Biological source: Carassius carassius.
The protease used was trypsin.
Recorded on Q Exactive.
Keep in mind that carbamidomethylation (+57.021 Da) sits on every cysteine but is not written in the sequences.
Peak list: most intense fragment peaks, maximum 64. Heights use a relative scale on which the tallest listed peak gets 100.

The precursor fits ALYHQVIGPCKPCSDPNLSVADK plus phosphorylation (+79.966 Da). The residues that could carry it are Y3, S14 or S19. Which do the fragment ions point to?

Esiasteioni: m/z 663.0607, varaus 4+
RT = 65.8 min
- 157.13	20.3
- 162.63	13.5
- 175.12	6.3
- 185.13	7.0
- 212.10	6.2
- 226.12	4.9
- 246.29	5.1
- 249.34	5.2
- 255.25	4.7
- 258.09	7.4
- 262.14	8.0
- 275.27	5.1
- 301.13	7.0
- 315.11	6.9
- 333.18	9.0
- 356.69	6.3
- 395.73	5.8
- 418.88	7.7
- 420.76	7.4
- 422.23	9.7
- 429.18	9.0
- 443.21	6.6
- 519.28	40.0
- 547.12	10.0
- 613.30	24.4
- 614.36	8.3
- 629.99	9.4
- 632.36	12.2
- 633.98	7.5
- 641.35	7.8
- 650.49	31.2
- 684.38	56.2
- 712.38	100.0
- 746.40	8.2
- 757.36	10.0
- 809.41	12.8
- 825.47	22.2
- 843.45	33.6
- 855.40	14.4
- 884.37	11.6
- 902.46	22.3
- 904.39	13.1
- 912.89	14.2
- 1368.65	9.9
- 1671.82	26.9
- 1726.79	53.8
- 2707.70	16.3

For y5+ at 519.28, y6+ at 632.36 and y8+ at 843.45, S14 gives a match and placement on S19 gives none. The signal assigned to b5+ at 613.30, b6+ at 712.38 and b7+ at 825.47 is compatible with S14 and not with Y3. Modified at S14: ALYHQVIGPCKPCS[Phospho]DPNLSVADK.

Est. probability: 0.99
Annotation:
- b6+, 712.38
- a6+, 684.38
- y16-H3PO4+, 1726.79
- y5+, 519.28
- y8+, 843.45
- b5+, 613.30
- b7+, 825.47
- a2+, 157.13
- y16++, 912.89
- y16-NH3++, 904.39
- y6+, 632.36
- y15++, 884.37
- y8++, 422.23
- y3+, 333.18
- y6-H2O+, 614.36
- y7+, 746.40
- y2+, 262.14
- int PC, 258.09
- int YH, 301.13
- b2+, 185.13
- int GPC, 315.11
- int GPCK, 443.21
- b6++, 356.69
- int PN, 212.10